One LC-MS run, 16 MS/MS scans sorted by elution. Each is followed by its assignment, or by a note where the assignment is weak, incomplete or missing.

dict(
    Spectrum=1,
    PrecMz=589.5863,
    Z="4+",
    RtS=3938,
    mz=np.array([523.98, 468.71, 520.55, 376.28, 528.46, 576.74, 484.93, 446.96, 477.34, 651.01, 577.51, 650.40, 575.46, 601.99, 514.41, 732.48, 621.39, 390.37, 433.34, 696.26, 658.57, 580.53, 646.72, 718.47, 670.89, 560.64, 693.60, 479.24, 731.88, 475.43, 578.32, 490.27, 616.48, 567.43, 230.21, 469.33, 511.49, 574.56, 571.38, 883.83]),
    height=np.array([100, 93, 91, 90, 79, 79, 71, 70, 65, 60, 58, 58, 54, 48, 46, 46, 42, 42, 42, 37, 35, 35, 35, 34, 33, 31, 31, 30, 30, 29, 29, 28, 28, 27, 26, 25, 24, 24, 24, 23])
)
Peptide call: [TMT6plex]-IHAC[Nethylmaleimide]LYFIAPTGHSLK[TMT6plex] selected as M+1 (confidence 99%)
Identified fragments:
* 376.28 = y1
* 520.55 = y8 2+
* 650.40 = y10 2+
* 731.88 = y11 2+
* 390.37 = b4 2+
* 446.96 = b5 2+
* 528.46 = b6 2+
* 658.57 = b8 2+
* 511.49 = y8-H2O 2+
* 601.99 = b7 2+ or y13 3+

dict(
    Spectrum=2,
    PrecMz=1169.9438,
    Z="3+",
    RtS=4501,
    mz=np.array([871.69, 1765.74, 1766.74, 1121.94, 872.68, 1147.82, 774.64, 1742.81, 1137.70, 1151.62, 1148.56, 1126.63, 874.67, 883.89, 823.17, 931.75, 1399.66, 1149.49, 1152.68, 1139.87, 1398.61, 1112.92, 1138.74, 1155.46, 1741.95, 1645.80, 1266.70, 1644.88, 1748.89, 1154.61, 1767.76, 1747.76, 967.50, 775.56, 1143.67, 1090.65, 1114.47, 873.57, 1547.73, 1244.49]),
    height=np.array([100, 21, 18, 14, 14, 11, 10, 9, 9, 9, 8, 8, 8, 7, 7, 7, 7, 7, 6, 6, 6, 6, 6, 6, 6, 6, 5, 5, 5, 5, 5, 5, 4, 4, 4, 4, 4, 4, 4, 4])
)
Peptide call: [TMT6plex]-HEDEQVLLDQNSQPPPPSPFSVQAFNK[TMT6plex] selected as M+1 (confidence 60%); alternatively another sequence or form (confidence 40%)
Identified fragments:
* 1266.70 = y9
* 1547.73 = y12
* 774.64 = y12 2+
* 1644.88 = y13
* 823.17 = y13 2+
* 1741.95 = y14
* 871.69 = y14 2+
* 967.50 = b6
* 1765.74 = b13
* 1151.62 = y8-H2O
* 1148.56 = y19-H2O 2+
* 1747.76 = b13-H2O
* 1645.80 = y13 13C
* 1748.89 = b13-H2O 13C
* 1766.74 = b13 13C

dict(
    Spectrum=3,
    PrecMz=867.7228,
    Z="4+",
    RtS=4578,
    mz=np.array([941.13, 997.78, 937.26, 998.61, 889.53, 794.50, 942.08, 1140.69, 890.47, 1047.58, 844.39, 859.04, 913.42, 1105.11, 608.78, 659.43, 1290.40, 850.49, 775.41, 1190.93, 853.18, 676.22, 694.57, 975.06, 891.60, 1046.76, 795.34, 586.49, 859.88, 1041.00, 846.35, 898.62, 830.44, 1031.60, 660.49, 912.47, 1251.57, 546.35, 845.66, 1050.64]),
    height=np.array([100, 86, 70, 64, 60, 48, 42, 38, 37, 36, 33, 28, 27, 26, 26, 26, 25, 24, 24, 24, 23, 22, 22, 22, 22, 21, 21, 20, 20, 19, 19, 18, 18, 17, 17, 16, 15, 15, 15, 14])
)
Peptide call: [TMT6plex]-TFPTVN[Deamidated]PTTGEVIGHVAEGDRADVDLAVK[TMT6plex] (confidence 45%); alternatively [TMT6plex]-TFPTVNPTTGEVIGHVAEGDRADVDLAVK[TMT6plex] selected as M+1 (confidence 15%); alternatively another sequence or form (confidence 40%)
The 1 Da shift has two readings: isotope or deamidation.
Identified fragments for the first candidate:
* 546.35 = y3
* 659.43 = y4
* 694.57 = y11 2+
* 844.39 = y14 2+
* 912.47 = y15 2+
* 1190.93 = y21 2+
* 898.62 = y24 3+
* 676.22 = b4
* 775.41 = b5
* 1041.00 = b18 2+
* 937.26 = b25 3+
* 975.06 = b26 3+
* 608.78 = y15 3+ or y9 2+
* 941.13 = y16 2+ or b16 2+
* 997.78 = y17 2+ or y27 3+
* 1046.76 = y28 3+ or y18 2+

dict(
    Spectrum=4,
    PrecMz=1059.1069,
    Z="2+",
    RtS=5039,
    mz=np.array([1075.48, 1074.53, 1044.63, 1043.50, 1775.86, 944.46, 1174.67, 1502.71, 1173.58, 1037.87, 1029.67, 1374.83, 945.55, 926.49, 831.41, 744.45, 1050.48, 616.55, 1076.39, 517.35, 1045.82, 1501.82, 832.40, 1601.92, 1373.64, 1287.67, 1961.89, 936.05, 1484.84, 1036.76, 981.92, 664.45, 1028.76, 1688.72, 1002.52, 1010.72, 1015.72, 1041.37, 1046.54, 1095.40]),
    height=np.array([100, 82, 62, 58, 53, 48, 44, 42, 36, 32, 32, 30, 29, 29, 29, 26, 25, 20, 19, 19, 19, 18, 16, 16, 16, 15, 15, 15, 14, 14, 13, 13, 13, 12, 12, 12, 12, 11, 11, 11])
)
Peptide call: [TMT6plex]-ISSVQSIVPALEIAN[Ammonia-loss]AHR (confidence 35%); alternatively another sequence or form (confidence 65%)
Identified fragments:
* 664.45 = y6
* 1074.53 = y10
* 1173.58 = y11
* 1373.64 = y13
* 1501.82 = y14
* 517.35 = b3
* 616.55 = b4
* 744.45 = b5
* 831.41 = b6
* 944.46 = b7
* 1043.50 = b8
* 1484.84 = y14-NH3
* 926.49 = b7-H2O
* 1015.72 = a8
* 832.40 = b6 13C
* 945.55 = b7 13C

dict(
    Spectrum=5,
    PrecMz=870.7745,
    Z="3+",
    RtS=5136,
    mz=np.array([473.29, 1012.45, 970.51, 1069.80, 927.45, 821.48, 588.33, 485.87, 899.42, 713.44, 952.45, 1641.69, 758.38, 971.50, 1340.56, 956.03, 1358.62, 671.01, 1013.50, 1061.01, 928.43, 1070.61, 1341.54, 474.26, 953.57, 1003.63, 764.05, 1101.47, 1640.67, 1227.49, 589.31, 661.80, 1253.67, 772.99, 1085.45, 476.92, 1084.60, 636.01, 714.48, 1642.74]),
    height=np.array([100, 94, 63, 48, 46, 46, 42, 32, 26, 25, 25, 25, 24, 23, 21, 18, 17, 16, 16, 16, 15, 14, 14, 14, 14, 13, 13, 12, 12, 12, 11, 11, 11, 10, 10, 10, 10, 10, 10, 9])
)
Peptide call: no reliable match

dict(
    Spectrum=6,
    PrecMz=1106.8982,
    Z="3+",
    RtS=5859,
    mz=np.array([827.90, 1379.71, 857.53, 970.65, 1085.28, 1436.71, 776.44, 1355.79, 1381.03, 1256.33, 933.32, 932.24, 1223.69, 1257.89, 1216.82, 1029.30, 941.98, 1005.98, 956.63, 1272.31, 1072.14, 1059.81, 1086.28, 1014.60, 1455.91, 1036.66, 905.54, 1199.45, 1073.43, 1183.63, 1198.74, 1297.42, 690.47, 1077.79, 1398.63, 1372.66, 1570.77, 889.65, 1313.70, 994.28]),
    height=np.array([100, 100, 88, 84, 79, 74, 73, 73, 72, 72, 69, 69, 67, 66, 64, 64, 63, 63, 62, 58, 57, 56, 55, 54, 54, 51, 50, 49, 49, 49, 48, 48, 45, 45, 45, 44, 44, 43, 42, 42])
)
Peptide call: [TMT6plex]-HTGPGILSMANAGPNTN[Deamidated]GSQFFIC[Nethylmaleimide]TAK[TMT6plex] (confidence 80%); alternatively another sequence or form (confidence 20%)
Identified fragments:
* 776.44 = y4
* 889.65 = y5
* 1036.66 = y6
* 1183.63 = y7
* 1398.63 = y9
* 1455.91 = y10
* 1570.77 = y11
* 941.98 = y14 2+
* 970.65 = y15 2+
* 1005.98 = y16 2+
* 905.54 = b7
* 1379.71 = b12
* 690.47 = b12 2+
* 1272.31 = b23 2+
* 1436.71 = b13 or b25 2+

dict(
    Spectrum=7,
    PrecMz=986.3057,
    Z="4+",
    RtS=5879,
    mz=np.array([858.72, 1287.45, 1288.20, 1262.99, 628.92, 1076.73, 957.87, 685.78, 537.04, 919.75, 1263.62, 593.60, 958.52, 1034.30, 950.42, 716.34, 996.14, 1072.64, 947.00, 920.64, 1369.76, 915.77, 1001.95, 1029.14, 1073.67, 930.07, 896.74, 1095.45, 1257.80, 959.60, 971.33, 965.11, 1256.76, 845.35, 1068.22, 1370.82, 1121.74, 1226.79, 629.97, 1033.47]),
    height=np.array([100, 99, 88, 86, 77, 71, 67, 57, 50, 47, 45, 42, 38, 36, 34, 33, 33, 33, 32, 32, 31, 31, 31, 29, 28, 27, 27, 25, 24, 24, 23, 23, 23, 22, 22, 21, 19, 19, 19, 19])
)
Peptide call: [TMT6plex]-VK[TMT6plex]GDVDLALPNVEGDLK[TMT6plex]GPEIDIEGPEGK[TMT6plex], carrying a sodium ion in place of a proton (+21.982 Da) at an undetermined site (confidence 40%); alternatively another sequence or form (confidence 60%)
Identified fragments:
* 716.34 = y5
* 845.35 = y6
* 958.52 = y7
* 1287.45 = y20 2+
* 996.14 = y24 3+
* 1029.14 = y25 3+
* 1072.64 = b6
* 537.04 = b6 2+
* 593.60 = b7 2+
* 1256.76 = b8
* 628.92 = b8 2+
* 1369.76 = b9
* 1033.47 = b23 3+
* 1095.45 = b25 3+
* 858.72 = y20 3+ or b4
* 919.75 = b20 3+ or y22 3+
* 959.60 = y7 13C
* 1370.82 = b9 13C

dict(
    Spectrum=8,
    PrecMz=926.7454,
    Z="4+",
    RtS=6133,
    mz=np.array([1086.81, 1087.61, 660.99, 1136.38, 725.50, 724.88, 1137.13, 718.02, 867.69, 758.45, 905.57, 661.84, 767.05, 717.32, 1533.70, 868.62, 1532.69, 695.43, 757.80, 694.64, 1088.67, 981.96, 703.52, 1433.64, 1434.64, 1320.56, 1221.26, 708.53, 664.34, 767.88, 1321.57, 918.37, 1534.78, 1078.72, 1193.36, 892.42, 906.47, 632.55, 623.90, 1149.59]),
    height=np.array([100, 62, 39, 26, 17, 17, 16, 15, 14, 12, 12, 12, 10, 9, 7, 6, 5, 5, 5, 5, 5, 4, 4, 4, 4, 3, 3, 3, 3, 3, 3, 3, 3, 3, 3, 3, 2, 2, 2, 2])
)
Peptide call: [TMT6plex]-YASIC[Nethylmaleimide]QQN[Deamidated]GIVPIVEPEILPDGDHDLK[TMT6plex]R (confidence 40%); alternatively [TMT6plex]-YASIC[Nethylmaleimide]Q[Deamidated]QNGIVPIVEPEILPDGDHDLK[TMT6plex]R (confidence 25%); alternatively [TMT6plex]-YASIC[Nethylmaleimide]QQ[Deamidated]NGIVPIVEPEILPDGDHDLK[TMT6plex]R (confidence 25%)
These differ only in where the modification sits.
Identified fragments for the first candidate:
* 867.69 = y13 2+
* 1086.81 = y17 2+
* 724.88 = y17 3+
* 1136.38 = y18 2+
* 1221.26 = y20 2+
* 664.34 = b4
* 892.42 = b5
* 1320.56 = b9
* 660.99 = b9 2+
* 1433.64 = b10
* 717.32 = b10 2+
* 1532.69 = b11
* 767.05 = b11 2+
* 1321.57 = b9 13C
* 1434.64 = b10 13C

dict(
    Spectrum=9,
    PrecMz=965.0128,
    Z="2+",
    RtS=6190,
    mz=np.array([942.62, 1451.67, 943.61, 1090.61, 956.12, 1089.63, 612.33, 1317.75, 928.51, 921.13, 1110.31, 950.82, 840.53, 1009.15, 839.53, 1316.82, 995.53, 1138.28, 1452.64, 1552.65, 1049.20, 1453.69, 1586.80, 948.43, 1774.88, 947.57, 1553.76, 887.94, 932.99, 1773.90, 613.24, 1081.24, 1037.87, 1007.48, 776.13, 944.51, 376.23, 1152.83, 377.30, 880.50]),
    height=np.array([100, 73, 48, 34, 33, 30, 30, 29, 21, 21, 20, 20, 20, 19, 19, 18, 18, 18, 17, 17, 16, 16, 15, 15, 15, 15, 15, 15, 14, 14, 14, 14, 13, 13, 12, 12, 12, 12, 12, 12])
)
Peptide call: [TMT6plex]-FTPGTFTNQIQ[Deamidated]AAFR (confidence 50%); alternatively [TMT6plex]-FTPGTFTNQ[Deamidated]IQAAFR (confidence 10%); alternatively another sequence or form (confidence 40%)
These differ only in where the modification sits.
Identified fragments for the first candidate:
* 948.43 = y8
* 1451.67 = y13
* 1552.65 = y14
* 880.50 = b6
* 376.23 = y3-NH3
* 956.12 = prec-H2O 2+
* 1452.64 = y13 13C
* 1553.76 = y14 13C

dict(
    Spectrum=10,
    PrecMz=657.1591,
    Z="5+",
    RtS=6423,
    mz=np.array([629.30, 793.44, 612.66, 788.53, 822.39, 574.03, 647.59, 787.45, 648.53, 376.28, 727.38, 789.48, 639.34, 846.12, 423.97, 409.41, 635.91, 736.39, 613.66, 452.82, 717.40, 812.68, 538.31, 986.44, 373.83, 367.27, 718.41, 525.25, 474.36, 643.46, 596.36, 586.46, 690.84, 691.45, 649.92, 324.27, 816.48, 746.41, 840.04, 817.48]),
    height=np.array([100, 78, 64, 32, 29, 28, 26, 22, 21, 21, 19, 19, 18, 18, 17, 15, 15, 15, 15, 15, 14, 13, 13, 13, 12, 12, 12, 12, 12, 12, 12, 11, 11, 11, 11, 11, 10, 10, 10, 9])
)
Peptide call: [TMT6plex]-AGM[Oxidation]AAVASPISNC[Nethylmaleimide]DLESFAQTLK[TMT6plex]K[TMT6plex] selected as M+1 (confidence 85%); alternatively another sequence or form (confidence 15%)
Identified fragments:
* 376.28 = y1
* 367.27 = y2 2+
* 423.97 = y3 2+
* 474.36 = y4 2+
* 574.03 = y6 2+
* 793.44 = y16 3+
* 822.39 = y17 3+
* 846.12 = y18 3+
* 746.41 = b6
* 629.30 = b5-H2O
* 647.59 = y7 2+ or b5

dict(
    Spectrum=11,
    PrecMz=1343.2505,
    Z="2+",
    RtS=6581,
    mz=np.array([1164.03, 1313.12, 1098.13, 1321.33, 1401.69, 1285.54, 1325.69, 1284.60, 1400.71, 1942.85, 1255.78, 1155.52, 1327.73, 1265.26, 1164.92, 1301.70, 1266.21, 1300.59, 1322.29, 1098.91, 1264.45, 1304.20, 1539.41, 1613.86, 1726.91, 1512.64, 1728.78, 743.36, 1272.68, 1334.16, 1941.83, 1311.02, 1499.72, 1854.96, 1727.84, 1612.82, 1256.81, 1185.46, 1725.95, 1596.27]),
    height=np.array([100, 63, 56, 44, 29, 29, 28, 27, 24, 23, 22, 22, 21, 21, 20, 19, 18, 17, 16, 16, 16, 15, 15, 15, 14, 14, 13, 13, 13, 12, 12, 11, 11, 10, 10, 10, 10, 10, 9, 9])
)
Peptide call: [TMT6plex]-ERVETLSQVEVILQQSAADIAR selected as M+1 (confidence 90%)
Identified fragments:
* 1185.46 = y11
* 1284.60 = y12
* 1512.64 = y14
* 1941.83 = y18
* 743.36 = b4
* 1400.71 = b10
* 1499.72 = b11
* 1612.82 = b12
* 1725.95 = b13
* 1255.78 = b21 2+
* 1155.52 = b8-NH3
* 1164.03 = y21 2+ or b19 2+

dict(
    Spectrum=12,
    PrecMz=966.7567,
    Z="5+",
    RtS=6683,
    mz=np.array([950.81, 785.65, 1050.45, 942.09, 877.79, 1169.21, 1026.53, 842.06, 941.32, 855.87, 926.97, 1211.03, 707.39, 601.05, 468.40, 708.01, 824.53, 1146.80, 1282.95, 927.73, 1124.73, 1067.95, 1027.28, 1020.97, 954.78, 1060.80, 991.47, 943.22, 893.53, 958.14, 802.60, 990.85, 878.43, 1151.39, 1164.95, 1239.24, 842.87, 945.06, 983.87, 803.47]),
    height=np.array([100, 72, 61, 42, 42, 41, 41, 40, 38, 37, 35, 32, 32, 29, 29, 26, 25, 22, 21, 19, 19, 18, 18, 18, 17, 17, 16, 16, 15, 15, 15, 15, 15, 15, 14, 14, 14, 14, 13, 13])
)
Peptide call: [TMT6plex]-QSK[TMT6plex]PVTTPE[Methyl]EIAQVATISANGDK[TMT6plex]DIGNIISDAMK[TMT6plex]K[TMT6plex] (confidence 20%); alternatively [TMT6plex]-QSK[TMT6plex]PVTTPEE[Methyl]IAQVATISANGDK[TMT6plex]DIGNIISDAMK[TMT6plex]K[TMT6plex] (confidence 20%); alternatively another sequence or form (confidence 60%)
These differ only in where the modification sits.
Identified fragments for the first candidate:
* 468.40 = y4 2+
* 1050.45 = y5
* 824.53 = y11 2+
* 1060.80 = y13 2+
* 1146.80 = y15 2+
* 1239.24 = y17 2+
* 1282.95 = y18 2+
* 855.87 = y18 3+
* 893.53 = y19 3+
* 926.97 = y20 3+
* 950.81 = y21 3+
* 983.87 = y22 3+
* 1211.03 = y28 3+
* 802.60 = b3
* 601.05 = b7 2+
* 785.65 = b10 2+
* 842.06 = b11 2+
* 877.79 = b12 2+
* 991.47 = b14 2+
* 1026.53 = y23 3+ or b15 2+
* 1124.73 = b17-H2O 2+ or y26-H2O 3+

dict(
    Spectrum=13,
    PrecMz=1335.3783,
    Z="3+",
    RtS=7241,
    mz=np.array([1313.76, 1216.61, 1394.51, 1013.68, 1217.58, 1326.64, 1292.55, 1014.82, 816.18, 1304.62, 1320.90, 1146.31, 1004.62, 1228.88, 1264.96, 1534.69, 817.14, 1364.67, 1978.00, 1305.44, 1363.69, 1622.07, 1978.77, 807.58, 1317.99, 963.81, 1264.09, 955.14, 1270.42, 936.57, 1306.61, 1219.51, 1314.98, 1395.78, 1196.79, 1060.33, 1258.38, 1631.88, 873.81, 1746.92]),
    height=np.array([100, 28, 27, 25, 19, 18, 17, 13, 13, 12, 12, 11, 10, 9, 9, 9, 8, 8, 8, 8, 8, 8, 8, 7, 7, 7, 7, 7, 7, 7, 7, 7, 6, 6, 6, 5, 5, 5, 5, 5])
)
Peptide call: [TMT6plex]-YVGGTNDK[TMT6plex]GVGMGMTVPVSFALFPNEDGSLQK[TMT6plex] selected as M+1 (confidence 90%)
Identified fragments:
* 1216.61 = y9
* 1363.69 = y10
* 1978.00 = y16
* 1534.69 = y25 2+
* 936.57 = b7
* 1013.68 = b16 2+
* 1228.88 = b20 2+
* 1264.09 = b21 2+
* 1320.90 = b22 2+
* 1394.51 = b23 2+
* 1622.07 = b27 2+
* 1004.62 = b16-H2O 2+
* 1217.58 = y9 13C
* 1364.67 = y10 13C

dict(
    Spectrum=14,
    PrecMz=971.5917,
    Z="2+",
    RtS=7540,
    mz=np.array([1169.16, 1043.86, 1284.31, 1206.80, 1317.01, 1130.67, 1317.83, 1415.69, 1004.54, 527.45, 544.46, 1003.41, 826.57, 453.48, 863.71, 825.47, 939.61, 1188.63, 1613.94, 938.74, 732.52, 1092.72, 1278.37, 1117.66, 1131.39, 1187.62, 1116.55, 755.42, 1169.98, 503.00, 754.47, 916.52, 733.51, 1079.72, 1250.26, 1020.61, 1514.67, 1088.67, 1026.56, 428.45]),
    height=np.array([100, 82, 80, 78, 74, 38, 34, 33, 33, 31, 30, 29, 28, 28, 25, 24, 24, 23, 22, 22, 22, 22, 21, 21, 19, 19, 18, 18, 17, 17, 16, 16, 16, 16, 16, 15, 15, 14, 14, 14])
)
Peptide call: [TMT6plex]-VVVVQ[Deamidated]AISALC[Nethylmaleimide]QK[TMT6plex] (confidence 50%); alternatively [TMT6plex]-VVVVQAISALC[Nethylmaleimide]QK[TMT6plex] selected as M+1 (confidence 40%)
The 1 Da shift has two readings: isotope or deamidation.
Identified fragments for the first candidate:
* 732.52 = y3
* 916.52 = y5
* 1003.41 = y6
* 1116.55 = y7
* 1187.62 = y8
* 1317.01 = y9
* 1415.69 = y10
* 1514.67 = y11
* 1613.94 = y12
* 428.45 = b2
* 527.45 = b3
* 755.42 = b5
* 826.57 = b6
* 939.61 = b7
* 1026.56 = b8
* 1079.72 = b9-H2O
* 1317.83 = y9 13C

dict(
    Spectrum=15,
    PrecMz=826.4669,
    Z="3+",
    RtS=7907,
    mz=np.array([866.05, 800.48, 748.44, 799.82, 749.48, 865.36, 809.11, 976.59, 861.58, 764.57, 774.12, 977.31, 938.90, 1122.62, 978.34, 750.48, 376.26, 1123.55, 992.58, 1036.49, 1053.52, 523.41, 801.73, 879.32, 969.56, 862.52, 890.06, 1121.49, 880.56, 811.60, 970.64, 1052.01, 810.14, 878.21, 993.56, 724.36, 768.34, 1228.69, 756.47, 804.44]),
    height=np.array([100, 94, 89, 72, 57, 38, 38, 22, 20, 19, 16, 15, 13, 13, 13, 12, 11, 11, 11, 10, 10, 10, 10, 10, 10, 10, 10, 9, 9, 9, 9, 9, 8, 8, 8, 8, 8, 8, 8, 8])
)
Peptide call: [TMT6plex]-IIGLDQ[Deamidated]VAGMSETALPGAFK[TMT6plex] (confidence 80%); alternatively another sequence or form (confidence 20%)
Identified fragments:
* 376.26 = y1
* 523.41 = y2
* 748.44 = y5
* 861.58 = y6
* 804.44 = y14 2+
* 969.56 = b7
* 1228.69 = b10
* 809.11 = b14 2+
* 865.36 = b15 2+
* 1052.01 = b19 2+
* 764.57 = b13-H2O 2+
* 799.82 = b14-H2O 2+
* 862.52 = y6 13C

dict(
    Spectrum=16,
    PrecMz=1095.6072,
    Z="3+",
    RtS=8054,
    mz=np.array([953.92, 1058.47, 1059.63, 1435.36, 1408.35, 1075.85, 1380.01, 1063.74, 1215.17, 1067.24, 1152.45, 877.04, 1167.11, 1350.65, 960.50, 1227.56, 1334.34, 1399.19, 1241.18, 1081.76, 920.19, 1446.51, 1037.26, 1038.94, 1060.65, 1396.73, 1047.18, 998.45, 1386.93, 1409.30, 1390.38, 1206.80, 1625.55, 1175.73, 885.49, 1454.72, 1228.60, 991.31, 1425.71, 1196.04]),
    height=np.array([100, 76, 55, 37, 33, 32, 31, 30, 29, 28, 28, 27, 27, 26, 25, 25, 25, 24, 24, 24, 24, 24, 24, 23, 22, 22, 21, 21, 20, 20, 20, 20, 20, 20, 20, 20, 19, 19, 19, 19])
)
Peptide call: unknown

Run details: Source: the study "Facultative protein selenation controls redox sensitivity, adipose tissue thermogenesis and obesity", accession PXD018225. The sample under study is from Mus musculus. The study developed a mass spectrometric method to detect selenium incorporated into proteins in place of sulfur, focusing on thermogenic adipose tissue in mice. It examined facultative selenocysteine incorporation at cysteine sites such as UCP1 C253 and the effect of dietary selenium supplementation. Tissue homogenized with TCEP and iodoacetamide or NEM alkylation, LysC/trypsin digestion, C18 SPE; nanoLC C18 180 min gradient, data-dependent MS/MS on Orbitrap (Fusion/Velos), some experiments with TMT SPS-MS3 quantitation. Digestion was done with trypsin. The instrument was LTQ Orbitrap Velos, and the fragmentation method was CID. Fragment m/z values are accurate only to about 0.5.